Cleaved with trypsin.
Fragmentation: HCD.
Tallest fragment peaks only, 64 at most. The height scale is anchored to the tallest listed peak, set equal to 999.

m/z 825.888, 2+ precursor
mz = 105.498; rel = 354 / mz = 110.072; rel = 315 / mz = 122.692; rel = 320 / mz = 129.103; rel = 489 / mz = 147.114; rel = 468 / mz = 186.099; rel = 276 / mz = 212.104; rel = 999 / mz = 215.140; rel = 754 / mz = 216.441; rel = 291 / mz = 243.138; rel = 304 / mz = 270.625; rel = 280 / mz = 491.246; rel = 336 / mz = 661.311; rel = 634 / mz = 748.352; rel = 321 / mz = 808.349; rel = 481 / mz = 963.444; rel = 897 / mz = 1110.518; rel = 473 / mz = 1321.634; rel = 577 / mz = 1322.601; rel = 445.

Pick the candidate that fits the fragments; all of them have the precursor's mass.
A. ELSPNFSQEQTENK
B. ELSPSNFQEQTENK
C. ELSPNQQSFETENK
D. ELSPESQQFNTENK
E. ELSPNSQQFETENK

Option A. A count of matched b and y ions gives 7 for A, 5 for B, 5 for C, 4 for D and 5 for E.

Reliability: very strong
Matched peaks: 147.114 y1 | 491.246 y4 | 748.352 y6 | 963.444 y8 | 1110.518 y9 | 661.311 y11++ | 243.138 b2 | 129.103 y1-H2O | 215.140 a2 | 212.104 int. PN